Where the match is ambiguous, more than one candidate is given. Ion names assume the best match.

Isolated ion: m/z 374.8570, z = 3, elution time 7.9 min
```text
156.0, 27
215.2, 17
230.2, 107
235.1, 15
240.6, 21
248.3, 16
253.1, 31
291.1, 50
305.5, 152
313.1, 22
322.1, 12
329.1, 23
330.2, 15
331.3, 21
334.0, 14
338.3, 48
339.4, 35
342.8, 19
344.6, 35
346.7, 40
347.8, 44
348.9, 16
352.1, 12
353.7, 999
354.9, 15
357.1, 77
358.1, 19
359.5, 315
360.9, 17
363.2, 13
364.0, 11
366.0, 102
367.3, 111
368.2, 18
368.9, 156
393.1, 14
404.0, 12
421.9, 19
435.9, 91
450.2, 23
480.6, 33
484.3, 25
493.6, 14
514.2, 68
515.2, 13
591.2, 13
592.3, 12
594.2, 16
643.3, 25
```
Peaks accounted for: 156.0 y1 +H, 253.1 y2 +P, 514.2 y4 +M(ox)N, 643.3 y5 +E, 240.6 b2²⁺ +(tmt)-HL, 305.5 b3²⁺ +E, 435.9 b5²⁺ +M(ox)N, 484.3 b6²⁺ +P, 313.1 y5-H2O²⁺, 367.3 b1 or y3, 368.9 precursor-H2O³⁺, 515.2 y4 isotope
Proposed peptide: (tmt)-HLEM(ox)NPH
Chance of being right: 0.95
Mods: a TMT 6/10/11-plex tag on the N-terminus and oxidation on M4
Molecular formula: C45[13C]4H76N13[15N]O14S
Precursor mass error: +0.1 ppm
Bonds covered: 4 of 6
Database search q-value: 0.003
Protein match: ATP-dependent RNA helicase A (DHX9, Q08211)
Position in protein: 669-675
Species: Homo sapiens
Termini: one end was not made by the enzyme

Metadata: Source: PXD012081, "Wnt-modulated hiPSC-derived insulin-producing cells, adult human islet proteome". Sample species: Homo sapiens. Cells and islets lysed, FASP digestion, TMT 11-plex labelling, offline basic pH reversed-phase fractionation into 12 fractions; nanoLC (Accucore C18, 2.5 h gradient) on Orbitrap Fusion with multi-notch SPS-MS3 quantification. The proteins had been digested by trypsin. Data were collected with CID fragmentation on Orbitrap Fusion. Fragment tolerance: 0.5 m/z.